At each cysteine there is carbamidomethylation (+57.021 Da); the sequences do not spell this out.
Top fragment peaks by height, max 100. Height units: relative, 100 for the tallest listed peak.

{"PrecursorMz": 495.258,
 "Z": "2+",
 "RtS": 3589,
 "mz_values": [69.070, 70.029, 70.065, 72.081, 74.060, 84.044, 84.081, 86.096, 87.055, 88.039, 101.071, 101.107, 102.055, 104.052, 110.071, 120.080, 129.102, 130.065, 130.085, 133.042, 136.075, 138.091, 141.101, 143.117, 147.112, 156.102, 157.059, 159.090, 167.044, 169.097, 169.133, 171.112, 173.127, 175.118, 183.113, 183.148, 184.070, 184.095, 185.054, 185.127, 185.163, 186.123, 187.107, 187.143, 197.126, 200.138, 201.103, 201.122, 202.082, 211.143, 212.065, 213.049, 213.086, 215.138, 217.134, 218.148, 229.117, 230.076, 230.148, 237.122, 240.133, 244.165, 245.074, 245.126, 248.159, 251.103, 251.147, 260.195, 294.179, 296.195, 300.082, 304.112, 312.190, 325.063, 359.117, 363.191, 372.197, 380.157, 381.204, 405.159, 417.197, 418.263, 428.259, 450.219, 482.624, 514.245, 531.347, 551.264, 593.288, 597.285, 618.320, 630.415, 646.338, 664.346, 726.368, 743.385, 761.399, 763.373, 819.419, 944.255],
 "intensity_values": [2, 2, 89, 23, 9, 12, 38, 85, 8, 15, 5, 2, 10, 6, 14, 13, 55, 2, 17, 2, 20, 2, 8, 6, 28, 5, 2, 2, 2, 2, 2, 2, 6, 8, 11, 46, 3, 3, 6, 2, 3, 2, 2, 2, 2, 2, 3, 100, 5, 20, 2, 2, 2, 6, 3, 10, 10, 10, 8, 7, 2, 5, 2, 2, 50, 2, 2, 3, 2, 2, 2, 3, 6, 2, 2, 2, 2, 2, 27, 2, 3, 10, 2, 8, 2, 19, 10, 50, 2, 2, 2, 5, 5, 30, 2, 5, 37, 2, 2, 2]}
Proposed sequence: DLPLTSDTK (confidence 90%)
PTMs: none | Matched intensity: 71% | Backbone bonds with an ion: 6 of 8 | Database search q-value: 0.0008 | Precursor neutral mass: 988.501 Da | Residues whose order the peaks leave open: D1-L2, S6-D7
Assignments: 70.07 -> imm. P, 74.06 -> imm. T, 84.08 -> imm. K-NH3, 86.10 -> imm. L/I, 88.04 -> a1, 101.11 -> imm. K, 129.10 -> y1-H2O, 130.09 -> y1-NH3, 147.11 -> y1, 183.15 -> LP-CO internal, 187.14 -> LT-CO internal, 197.13 -> LT-H2O internal, 201.12 -> a2, 211.14 -> LP internal, 215.14 -> LT internal, 229.12 -> b2, 230.15 -> y2-H2O, 248.16 -> y2, 294.18 -> PLT-H2O internal, 304.11 -> TSD internal, 312.19 -> PLT internal, 372.20 -> y7-H2O^2, 381.20 -> y7^2, 405.16 -> TSDT internal, 417.20 -> LTSD internal, 450.22 -> y4, 514.25 -> PLTSD internal, 551.26 -> y5, 646.34 -> y6-H2O, 664.35 -> y6, 743.39 -> y7-H2O, 761.40 -> y7

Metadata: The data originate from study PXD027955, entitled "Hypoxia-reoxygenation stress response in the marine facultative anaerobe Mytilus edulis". The material is from Mytilus edulis. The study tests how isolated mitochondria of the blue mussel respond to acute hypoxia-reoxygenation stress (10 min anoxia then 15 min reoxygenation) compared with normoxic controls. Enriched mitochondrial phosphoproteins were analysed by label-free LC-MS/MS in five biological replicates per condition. Protein digestion was performed with trypsin. The measurements were made on Q Exactive.